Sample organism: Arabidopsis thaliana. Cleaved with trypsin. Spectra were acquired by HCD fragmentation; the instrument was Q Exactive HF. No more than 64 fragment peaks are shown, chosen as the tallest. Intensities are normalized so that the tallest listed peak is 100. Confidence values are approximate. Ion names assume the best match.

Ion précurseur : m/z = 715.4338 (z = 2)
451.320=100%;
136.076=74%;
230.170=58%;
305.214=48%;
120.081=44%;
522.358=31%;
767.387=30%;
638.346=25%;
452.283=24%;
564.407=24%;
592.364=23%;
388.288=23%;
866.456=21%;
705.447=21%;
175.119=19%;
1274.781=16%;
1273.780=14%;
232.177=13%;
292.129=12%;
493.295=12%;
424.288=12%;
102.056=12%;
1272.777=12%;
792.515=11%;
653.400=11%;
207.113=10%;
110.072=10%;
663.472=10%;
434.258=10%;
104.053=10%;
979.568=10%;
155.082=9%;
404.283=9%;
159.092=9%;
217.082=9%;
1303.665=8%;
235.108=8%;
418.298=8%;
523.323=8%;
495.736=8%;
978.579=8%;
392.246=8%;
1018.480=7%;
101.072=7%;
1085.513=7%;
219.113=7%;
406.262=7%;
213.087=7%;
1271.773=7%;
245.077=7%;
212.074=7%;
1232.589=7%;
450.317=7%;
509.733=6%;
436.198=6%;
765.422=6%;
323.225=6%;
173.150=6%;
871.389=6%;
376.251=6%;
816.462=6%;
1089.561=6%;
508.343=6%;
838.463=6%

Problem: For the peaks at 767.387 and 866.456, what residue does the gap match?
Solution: The interval measures 99.069 and matches valine (V), residue mass 99.068.

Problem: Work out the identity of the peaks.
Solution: 102.056 [immonium E] | 120.081 [immonium F] | 305.214 [whole tag] | 424.288 [a1] | 451.320 [y1] | 452.283 [b1] | 523.323 [b2] | 564.407 [y2] | 638.346 [b3] | 663.472 [y3] | 767.387 [b4] | 792.515 [y4] | 838.463 [a5] | 866.456 [b5] | 978.579 [y6]

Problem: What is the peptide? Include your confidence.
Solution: [+304.2071]-FADEVLK[+304.2071] - secure